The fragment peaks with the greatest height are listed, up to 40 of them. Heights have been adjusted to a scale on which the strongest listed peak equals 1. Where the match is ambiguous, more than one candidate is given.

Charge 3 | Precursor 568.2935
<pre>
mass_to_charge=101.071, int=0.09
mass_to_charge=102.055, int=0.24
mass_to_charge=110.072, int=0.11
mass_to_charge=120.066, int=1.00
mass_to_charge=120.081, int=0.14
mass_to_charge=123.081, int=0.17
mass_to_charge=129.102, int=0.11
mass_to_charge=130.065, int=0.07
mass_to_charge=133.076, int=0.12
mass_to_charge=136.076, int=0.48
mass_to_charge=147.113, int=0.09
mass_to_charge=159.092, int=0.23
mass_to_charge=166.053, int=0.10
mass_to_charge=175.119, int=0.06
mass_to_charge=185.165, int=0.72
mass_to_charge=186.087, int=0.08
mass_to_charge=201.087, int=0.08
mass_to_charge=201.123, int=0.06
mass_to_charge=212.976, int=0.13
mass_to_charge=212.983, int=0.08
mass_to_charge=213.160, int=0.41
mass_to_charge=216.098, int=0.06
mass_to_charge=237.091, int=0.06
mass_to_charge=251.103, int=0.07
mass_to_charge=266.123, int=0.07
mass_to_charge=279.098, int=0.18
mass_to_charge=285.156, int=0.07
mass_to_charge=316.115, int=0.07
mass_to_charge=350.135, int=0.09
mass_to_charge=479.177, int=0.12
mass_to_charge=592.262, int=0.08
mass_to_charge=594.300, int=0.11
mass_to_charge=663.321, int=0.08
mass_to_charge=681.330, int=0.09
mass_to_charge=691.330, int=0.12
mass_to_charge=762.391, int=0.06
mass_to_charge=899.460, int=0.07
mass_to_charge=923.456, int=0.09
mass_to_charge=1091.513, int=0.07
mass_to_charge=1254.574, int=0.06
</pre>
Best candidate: VLYDAEISQIHQSVT
Assignment confidence: likely, 80%
Measured neutral mass: 1701.859 Da
Interpreted peaks: [(101.071, "Imm-Q"), (102.055, "y(1)-18"), (110.072, "Imm-H"), (120.066, "y(1)"), (136.076, "Imm-Y"), (185.165, "a(2)"), (201.087, "AE internal"), (201.123, "y(2)-18"), (213.160, "b(2)"), (216.098, "SQ internal"), (251.103, "YD-28 internal"), (266.123, "HQ internal"), (279.098, "YD internal"), (316.115, "DAE internal"), (350.135, "YDA internal"), (479.177, "YDAE internal"), (691.330, "b(6)"), (899.460, "y(8)")]

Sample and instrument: The sample originates from Nicotiana benthamiana. Conditions of this sample: material: leaf; extract: streptavidin-enriched biotinylated proteins; treatment: biotin labelling; method: Q Exactive HF, top7; pooled peak list. Proteins were digested with trypsin. Fragment m/z values are singly charged equivalents where a charge could be assigned, and as recorded otherwise.